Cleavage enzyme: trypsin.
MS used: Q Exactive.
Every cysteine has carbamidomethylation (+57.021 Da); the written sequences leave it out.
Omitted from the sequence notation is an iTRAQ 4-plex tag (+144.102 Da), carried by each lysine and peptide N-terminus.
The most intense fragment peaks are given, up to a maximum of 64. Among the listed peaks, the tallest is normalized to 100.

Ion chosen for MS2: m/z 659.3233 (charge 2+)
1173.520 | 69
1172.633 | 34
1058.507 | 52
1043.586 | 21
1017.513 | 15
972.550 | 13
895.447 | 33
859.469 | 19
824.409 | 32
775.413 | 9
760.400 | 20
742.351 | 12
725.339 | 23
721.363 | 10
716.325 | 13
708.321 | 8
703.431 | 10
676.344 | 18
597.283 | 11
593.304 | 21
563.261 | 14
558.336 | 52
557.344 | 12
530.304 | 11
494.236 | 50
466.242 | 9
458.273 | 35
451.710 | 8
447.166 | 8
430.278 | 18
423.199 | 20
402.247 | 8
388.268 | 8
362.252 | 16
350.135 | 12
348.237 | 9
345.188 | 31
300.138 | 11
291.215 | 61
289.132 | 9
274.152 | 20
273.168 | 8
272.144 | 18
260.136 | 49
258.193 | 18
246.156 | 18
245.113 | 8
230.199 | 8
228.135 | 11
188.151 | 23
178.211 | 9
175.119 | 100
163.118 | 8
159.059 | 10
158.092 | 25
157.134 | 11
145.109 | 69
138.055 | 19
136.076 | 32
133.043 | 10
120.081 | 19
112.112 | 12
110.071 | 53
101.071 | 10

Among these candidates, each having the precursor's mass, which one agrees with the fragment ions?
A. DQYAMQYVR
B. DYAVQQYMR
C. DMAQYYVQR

Answer: B (DYAVQQYMR). Count the b and y ions that match: 3 for A, 11 for B and 4 for C.

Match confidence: very strong
Assignments: y1 175.119, y4 597.283, y5 725.339, y6 824.409, y7 895.447, y8 1058.507, b1 260.136, b2 423.199, b3 494.236, b4 593.304, b5 721.363, y1-NH3 158.092, y2-NH3 289.132, a3 466.242, immonium Q 101.071, immonium Y 136.076, intact tag 145.109